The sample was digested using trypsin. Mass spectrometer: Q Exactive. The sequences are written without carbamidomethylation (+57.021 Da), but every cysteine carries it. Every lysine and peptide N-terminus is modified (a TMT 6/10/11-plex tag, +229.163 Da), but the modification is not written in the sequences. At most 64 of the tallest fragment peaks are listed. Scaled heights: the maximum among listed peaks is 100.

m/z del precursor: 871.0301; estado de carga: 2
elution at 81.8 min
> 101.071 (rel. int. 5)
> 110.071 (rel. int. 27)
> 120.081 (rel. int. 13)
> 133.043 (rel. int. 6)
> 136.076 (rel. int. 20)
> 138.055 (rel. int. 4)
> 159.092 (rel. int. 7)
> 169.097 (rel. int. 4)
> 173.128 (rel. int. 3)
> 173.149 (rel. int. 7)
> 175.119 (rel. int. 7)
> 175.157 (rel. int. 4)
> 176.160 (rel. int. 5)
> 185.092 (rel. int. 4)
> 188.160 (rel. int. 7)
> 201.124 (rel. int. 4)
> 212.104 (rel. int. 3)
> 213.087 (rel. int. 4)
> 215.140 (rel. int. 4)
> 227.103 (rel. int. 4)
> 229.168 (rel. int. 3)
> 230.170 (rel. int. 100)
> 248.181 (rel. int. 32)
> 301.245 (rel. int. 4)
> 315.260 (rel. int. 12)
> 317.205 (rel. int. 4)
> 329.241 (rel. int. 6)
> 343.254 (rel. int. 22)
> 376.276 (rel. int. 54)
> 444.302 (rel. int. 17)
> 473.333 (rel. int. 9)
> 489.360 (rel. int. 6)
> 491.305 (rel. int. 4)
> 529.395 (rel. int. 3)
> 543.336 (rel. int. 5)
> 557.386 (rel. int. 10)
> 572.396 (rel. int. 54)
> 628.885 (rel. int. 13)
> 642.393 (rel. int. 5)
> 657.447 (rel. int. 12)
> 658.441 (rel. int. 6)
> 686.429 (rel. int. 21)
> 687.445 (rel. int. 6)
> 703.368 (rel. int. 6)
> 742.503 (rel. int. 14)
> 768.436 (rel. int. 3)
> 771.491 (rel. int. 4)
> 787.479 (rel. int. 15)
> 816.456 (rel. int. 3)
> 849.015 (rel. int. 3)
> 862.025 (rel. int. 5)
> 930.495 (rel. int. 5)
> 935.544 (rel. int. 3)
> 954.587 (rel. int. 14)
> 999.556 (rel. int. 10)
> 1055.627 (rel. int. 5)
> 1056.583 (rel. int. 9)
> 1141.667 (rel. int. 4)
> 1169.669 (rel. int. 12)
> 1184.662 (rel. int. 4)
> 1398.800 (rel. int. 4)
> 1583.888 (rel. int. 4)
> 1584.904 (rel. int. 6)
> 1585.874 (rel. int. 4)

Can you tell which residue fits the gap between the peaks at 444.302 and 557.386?
The gap is 113.084, which matches leucine or isoleucine (L/I), residue mass 113.084.

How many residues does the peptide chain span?
12 residues long.

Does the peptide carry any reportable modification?
None.

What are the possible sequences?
{"ITIETPDGIPVK": "firm, 99%"}

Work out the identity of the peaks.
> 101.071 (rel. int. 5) ?
> 110.071 (rel. int. 27) ?
> 120.081 (rel. int. 13) ?
> 133.043 (rel. int. 6) ?
> 136.076 (rel. int. 20) ?
> 138.055 (rel. int. 4) ?
> 159.092 (rel. int. 7) ?
> 169.097 (rel. int. 4) ?
> 173.128 (rel. int. 3) ?
> 173.149 (rel. int. 7) ?
> 175.119 (rel. int. 7) ?
> 175.157 (rel. int. 4) ?
> 176.160 (rel. int. 5) ?
> 185.092 (rel. int. 4) int PD-CO
> 188.160 (rel. int. 7) ?
> 201.124 (rel. int. 4) ?
> 212.104 (rel. int. 3) ?
> 213.087 (rel. int. 4) int PD
> 215.140 (rel. int. 4) int TI
> 227.103 (rel. int. 4) ?
> 229.168 (rel. int. 3) ?
> 230.170 (rel. int. 100) cleaved tag
> 248.181 (rel. int. 32) ?
> 301.245 (rel. int. 4) ?
> 315.260 (rel. int. 12) a1+
> 317.205 (rel. int. 4) ?
> 329.241 (rel. int. 6) ?
> 343.254 (rel. int. 22) b1+
> 376.276 (rel. int. 54) y1+
> 444.302 (rel. int. 17) b2+
> 473.333 (rel. int. 9) ?
> 489.360 (rel. int. 6) ?
> 491.305 (rel. int. 4) ?
> 529.395 (rel. int. 3) a3+
> 543.336 (rel. int. 5) ?
> 557.386 (rel. int. 10) b3+
> 572.396 (rel. int. 54) y3+
> 628.885 (rel. int. 13) ?
> 642.393 (rel. int. 5) ?
> 657.447 (rel. int. 12) ?
> 658.441 (rel. int. 6) ?
> 686.429 (rel. int. 21) b4+
> 687.445 (rel. int. 6) ?
> 703.368 (rel. int. 6) ?
> 742.503 (rel. int. 14) y5+
> 768.436 (rel. int. 3) ?
> 771.491 (rel. int. 4) ?
> 787.479 (rel. int. 15) b5+
> 816.456 (rel. int. 3) ?
> 849.015 (rel. int. 3) ?
> 862.025 (rel. int. 5) prec-H2O++
> 930.495 (rel. int. 5) ?
> 935.544 (rel. int. 3) ?
> 954.587 (rel. int. 14) y7+
> 999.556 (rel. int. 10) b7+
> 1055.627 (rel. int. 5) y8+
> 1056.583 (rel. int. 9) b8+
> 1141.667 (rel. int. 4) a9+
> 1169.669 (rel. int. 12) b9+
> 1184.662 (rel. int. 4) y9+
> 1398.800 (rel. int. 4) y11+
> 1583.888 (rel. int. 4) ?
> 1584.904 (rel. int. 6) ?
> 1585.874 (rel. int. 4) ?

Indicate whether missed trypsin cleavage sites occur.
No.

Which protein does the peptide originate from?
Complement C3 (C3, Q2UVX4), residues 164 to 175.

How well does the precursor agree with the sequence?
Error in ppm: +1.0 (calculated m/z 871.0292).

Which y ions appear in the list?
y1, y3, y5, y7, y8, y9 and y11.